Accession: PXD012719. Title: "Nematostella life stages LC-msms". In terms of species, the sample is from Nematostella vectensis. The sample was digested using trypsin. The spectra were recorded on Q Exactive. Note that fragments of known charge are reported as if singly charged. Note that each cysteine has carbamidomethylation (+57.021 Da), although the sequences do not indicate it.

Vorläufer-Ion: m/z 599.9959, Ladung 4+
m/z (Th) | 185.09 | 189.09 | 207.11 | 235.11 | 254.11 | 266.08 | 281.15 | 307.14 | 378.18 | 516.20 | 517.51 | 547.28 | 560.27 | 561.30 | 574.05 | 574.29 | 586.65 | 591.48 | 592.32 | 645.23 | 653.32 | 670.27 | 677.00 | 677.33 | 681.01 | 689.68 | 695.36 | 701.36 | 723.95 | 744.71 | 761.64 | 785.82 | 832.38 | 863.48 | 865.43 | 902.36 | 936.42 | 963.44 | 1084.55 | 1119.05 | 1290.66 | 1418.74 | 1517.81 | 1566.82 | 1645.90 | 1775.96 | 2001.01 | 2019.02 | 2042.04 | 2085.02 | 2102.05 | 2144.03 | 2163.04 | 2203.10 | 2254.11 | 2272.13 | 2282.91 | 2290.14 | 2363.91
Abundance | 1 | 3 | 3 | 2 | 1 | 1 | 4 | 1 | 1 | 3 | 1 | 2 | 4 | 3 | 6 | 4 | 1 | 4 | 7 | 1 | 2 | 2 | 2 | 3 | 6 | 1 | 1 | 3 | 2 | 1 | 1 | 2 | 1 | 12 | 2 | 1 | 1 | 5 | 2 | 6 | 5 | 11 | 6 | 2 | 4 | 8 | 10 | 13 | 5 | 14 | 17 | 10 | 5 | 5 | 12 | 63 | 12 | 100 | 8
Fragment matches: y2 (307.14); y3 (378.18); y8 (902.36); y13 2+ (785.82); y20 (2282.91); y20 3+ (761.64)
Plausible peptides:
  NPCQNGGVCKNEHGGYSCACK: probable, 90%
PTMs: only the fixed ones; Formula: C93H145N33O34S4; Calculated monoisotopic mass: 2395.9515 Da; Share of listed intensity explained: 4%; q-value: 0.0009; Precursor neutral mass: 2395.954 Da; Stretches of unproven order: P2-V8, C9-H13, G14-C18, C20-K21